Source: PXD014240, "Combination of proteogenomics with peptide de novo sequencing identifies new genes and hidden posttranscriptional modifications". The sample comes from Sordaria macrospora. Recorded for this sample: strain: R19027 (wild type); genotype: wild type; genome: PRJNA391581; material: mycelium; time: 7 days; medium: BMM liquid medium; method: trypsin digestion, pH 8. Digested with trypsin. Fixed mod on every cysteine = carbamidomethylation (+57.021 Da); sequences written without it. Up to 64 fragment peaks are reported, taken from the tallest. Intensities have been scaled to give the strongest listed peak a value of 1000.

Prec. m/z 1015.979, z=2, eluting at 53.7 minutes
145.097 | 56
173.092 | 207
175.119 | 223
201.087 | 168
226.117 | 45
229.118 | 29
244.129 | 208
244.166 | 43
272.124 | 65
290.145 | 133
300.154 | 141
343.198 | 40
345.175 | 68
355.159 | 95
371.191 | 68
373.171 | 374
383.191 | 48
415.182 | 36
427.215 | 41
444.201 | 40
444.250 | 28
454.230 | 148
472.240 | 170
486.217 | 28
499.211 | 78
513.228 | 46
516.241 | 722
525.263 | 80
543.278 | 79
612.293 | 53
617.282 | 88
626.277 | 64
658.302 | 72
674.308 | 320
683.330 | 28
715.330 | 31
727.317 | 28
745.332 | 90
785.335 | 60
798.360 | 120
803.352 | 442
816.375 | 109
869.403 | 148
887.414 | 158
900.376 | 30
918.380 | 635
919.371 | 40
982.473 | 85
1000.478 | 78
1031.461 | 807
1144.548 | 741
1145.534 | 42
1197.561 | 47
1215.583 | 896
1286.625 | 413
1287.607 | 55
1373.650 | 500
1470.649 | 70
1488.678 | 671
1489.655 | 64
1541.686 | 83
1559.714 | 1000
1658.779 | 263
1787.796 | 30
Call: TAAEVADSAALLN[Deamidated]EGTPEDR - firm
Mods: deamidation on N13
Elemental formula: C83H135N23O36
Intensity explained: 92%
Bond coverage: 17 of 19
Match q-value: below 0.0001
Measured neutral mass: 2029.943 Da
Identified fragments:
| m/z | ion |
|---|---|
| 175.119 | y1 +R |
| 290.145 | y2 +D |
| 516.241 | y4 +PE |
| 617.282 | y5 +T |
| 674.308 | y6 +G |
| 803.352 | y7 +E |
| 918.380 | y8 +N[Deamidated] |
| 1031.461 | y9 +L |
| 1144.548 | y10 +L |
| 1215.583 | y11 +A |
| 1286.625 | y12 +A |
| 1373.650 | y13 +S |
| 1488.678 | y14 +D |
| 1559.714 | y15 +A |
| 1658.779 | y16 +V |
| 173.092 | b2 +TA |
| 244.129 | b3 +A |
| 373.171 | b4 +E |
| 472.240 | b5 +V |
| 543.278 | b6 +A |
| 658.302 | b7 +D |
| 745.332 | b8 +S |
| 816.375 | b9 +A |
| 887.414 | b10 +A |
| 499.211 | y4-NH3 |
| 785.335 | y7-H2O |
| 900.376 | y8-H2O |
| 1197.561 | y11-H2O |
| 226.117 | b3-H2O |
| 355.159 | b4-H2O |
| 454.230 | b5-H2O |
| 525.263 | b6-H2O |
| 727.317 | b8-H2O |
| 798.360 | b9-H2O |
| 869.403 | b10-H2O |
| 982.473 | b11-H2O |
| 145.097 | a2 |
| 345.175 | a4 |
| 201.087 | int(AE) |
| 229.118 | int(EV) |
| 272.124 | int(AAE) |
| 300.154 | int(AEV) |
| 343.198 | int(SAAL) |
| 371.191 | int(AAEV) |
| 415.182 | int(EVAD) |